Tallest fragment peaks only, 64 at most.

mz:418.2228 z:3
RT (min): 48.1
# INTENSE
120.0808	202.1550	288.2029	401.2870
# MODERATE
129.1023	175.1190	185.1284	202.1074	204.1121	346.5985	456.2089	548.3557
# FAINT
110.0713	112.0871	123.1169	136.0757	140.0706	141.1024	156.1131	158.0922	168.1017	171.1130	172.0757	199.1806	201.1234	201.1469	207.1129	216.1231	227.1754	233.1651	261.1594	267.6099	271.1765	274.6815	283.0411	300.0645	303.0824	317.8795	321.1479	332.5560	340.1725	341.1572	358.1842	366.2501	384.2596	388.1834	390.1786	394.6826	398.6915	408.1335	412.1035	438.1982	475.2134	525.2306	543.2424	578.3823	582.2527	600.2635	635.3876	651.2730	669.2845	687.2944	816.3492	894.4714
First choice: ETKDSGSFLLR - 99%
Modifications: none
Molecular formula: C54H89N15O19
Explained intensity: 53%
Bond coverage: 6 of 10
From protein: Divergent protein kinase domain 2A (DIPK2A, Q8NDZ4)
Protein positions: 185-195
Measured neutral mass: 1251.647 Da
Residues whose order the peaks leave open: E1-K3, D4-G6
Labelled peaks: 401.29 -> y3, 120.08 -> imm. F, 288.20 -> y2, 548.36 -> y4, 175.12 -> y1, 456.21 -> b4-18, 271.18 -> y2-17, 635.39 -> y5, 600.26 -> b6-18, 233.17 -> int(FL-28), 543.24 -> b5-18, 687.29 -> b7-18, 199.18 -> int(LL-28), 158.09 -> y1-17, 894.47 -> y8, 112.09 -> imm. R-17, 201.15 -> y3^2, 227.18 -> int(LL), 384.26 -> y3-17, 261.16 -> int(FL), 388.18 -> int(KDSG), 274.68 -> y4^2

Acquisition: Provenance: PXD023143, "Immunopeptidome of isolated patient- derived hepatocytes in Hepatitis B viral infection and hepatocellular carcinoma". Sample source (organism): Homo sapiens. Experimental condition: extract: HLA-I bound peptides (immunoprecipitation). Which protease was used? None; the peptides were measured undigested. These are HCD spectra acquired on Orbitrap Fusion Lumos.